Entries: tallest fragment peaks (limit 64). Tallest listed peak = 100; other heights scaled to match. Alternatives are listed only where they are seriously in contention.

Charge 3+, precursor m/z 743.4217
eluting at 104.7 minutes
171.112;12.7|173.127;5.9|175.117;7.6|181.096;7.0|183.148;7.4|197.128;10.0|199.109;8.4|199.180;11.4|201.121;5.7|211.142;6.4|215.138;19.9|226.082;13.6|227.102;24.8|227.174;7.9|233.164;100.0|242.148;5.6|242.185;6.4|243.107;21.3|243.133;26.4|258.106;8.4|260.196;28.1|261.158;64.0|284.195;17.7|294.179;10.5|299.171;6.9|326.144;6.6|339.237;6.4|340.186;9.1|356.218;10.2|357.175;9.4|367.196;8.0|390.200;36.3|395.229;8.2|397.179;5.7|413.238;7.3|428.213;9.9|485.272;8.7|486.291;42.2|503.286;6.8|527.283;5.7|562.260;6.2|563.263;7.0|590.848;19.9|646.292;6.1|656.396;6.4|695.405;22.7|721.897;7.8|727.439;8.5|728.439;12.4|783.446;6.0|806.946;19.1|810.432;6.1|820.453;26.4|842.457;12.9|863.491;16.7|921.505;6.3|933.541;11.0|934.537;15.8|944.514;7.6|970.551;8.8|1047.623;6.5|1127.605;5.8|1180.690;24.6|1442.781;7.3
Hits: {"FLEILGIFDPLKDAGLPELK": 0.99}
Formula: C107H170N22O29
Mass error: -3.2 ppm
Intensity explained: 70%
Cleavages seen: 13 of 19
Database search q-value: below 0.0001
Species: Nitrospira moscoviensis
Measured neutral mass: 2227.243 Da
Ions assigned:
233.164 → a2
261.158 → b2
486.291 → y4
390.200 → b3
260.196 → y2
243.133 → internal LE
227.102 → internal PE
1180.690 → y11
215.138 → internal LE-CO
590.848 → y11^2
806.946 → y15^2
284.195 → internal ILG
863.491 → y16^2
842.457 → y8
171.112 → internal LG
199.180 → internal IL-CO
933.541 → b8
356.218 → internal LEI
357.175 → internal DAGL
340.186 → internal LPE
970.551 → y9
485.272 → b4-H2O
727.439 → y7
199.109 → internal PE-CO
227.174 → internal IL
721.897 → y13^2
183.148 → internal PL-CO
1442.781 → y13
413.238 → internal EILG
503.286 → b4
242.185 → y2-H2O
656.396 → y6
211.142 → internal PL
339.237 → internal PLK
1127.605 → b10-H2O
242.148 → internal AGL

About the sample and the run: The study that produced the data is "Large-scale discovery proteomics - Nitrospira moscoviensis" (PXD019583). The sample was sourced from Nitrospira moscoviensis. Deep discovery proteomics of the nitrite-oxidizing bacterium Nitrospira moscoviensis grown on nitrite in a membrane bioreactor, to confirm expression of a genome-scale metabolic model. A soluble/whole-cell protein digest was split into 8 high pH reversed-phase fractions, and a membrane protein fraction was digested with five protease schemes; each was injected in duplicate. Recorded for this sample: run type: fraction series; strain: M-1; genome: NZ_CP011801.1; material: cells; medium: NOB mineral salts medium with nitrite; setting: membrane bioreactor, steady state; extract: soluble protein fraction, high pH reversed-phase fractionated; fraction: high pH fraction 8. The proteins were cleaved with trypsin. Instrument of acquisition: Q Exactive.